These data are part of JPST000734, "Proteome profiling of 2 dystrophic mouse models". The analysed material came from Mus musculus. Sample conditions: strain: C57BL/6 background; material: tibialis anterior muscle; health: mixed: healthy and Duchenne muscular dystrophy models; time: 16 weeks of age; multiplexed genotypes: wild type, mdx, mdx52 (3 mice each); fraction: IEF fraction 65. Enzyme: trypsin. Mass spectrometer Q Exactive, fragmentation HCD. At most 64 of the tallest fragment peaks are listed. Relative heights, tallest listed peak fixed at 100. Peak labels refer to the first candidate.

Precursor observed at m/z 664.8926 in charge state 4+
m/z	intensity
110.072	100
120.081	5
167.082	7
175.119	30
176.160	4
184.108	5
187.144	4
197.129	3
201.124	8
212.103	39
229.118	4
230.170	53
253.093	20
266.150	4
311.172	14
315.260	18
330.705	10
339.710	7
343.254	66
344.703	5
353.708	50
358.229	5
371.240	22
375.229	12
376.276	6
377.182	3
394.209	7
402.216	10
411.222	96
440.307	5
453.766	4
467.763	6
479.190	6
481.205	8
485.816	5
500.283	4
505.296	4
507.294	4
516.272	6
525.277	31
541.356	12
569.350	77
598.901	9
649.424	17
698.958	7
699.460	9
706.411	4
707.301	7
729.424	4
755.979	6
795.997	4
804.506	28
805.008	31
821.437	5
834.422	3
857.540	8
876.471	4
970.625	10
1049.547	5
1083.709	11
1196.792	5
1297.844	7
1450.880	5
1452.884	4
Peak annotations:
ion	m/z
y1 +R	175.119
y3 +PV	371.240
y4 +E	500.283
y5 +K[TMT6plex]	857.540
y6 +L	970.625
y6++	485.816
y7 +I	1083.709
y8 +I	1196.792
y8++	598.901
y9 +T	1297.844
y9++	649.424
y10++ +V	698.958
y11++ +N	755.979
y12++ +P	804.506
b1 +[TMT6plex]-I	343.254
b2 +P	440.307
b3 +E	569.350
b4 +H	706.411
b4++	353.708
b5 +D	821.437
b5++	411.222
b6++ +L	467.763
b7 +D	1049.547
b7++	525.277
y12-NH3++	795.997
b4-H2O++	344.703
b5-H2O++	402.216
b7-H2O++	516.272
a1	315.260
a3	541.356
PN-CO internal	184.108
PV internal	197.129
VT internal	201.124
PN internal	212.103
DL internal	229.118
HD internal	253.093
PNV internal	311.172
PEHD internal	479.190
HDLD internal	481.205
PEHDLD internal	707.301
imm. H	110.072
cleaved tag	230.170
y10++ isotope	699.460
y12++ isotope	805.008
Sequence: [TMT6plex]-IPEHDLDPNVTIILK[TMT6plex]EPVR
Estimated probability: 0.99
Modifications: a TMT 6/10/11-plex tag on the N-terminus and a TMT 6/10/11-plex tag on K15
Formula: C115[13C]8H204N28[15N]2O34
Monoisotopic mass: 2655.5365 Da
Cleavages seen: 17 of 18
From protein: Ribosome-binding protein 1 (Rrbp1, Q99PL5)
Species: Mus musculus
Measured neutral mass: 2655.541 Da